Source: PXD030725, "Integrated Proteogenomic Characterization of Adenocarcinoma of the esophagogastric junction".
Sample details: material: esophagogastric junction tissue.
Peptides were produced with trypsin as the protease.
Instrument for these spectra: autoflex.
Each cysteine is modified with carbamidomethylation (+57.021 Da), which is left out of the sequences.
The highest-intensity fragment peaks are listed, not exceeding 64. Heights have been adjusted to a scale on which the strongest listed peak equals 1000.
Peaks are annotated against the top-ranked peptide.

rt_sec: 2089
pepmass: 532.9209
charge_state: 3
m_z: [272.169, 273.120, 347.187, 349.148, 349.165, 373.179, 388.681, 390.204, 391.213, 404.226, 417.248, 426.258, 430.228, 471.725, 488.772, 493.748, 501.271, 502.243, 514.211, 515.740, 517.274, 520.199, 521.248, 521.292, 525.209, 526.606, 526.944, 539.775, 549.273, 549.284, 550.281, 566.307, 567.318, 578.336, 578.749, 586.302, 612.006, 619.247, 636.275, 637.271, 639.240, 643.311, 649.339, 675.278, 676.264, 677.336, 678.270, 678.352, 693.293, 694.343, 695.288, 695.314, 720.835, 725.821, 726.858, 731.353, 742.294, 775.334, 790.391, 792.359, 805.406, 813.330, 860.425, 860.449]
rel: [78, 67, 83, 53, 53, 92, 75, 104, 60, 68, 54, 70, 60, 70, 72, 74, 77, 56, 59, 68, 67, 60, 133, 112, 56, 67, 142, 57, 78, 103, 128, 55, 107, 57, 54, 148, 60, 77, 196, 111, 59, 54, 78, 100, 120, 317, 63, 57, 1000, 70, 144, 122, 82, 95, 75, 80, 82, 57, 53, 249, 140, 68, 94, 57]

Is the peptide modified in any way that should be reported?
No modifications to list.

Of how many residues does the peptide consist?
13 residues long.

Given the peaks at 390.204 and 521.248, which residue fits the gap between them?
The distance between the peaks is 131.044, which fits the residue mass of methionine (M), 131.040.

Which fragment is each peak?
y3 +TNR (390.204), y4 +M (521.248), y5 +D (636.275), y6 +G (693.293), y7 +V (792.359), b4 (549.284), b5 +Q (677.336), b6 +Q (805.406), y3-NH3 (373.179), y5-NH3 (619.247), y6-H2O (675.278), y6-NH3 (676.264), y7-NH3 (775.334), y9-H2O++ (515.740), y12-H2O++ (725.821)

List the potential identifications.
KFCIQQVGDMTNR [99%]

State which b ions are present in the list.
b4, b5 and b6.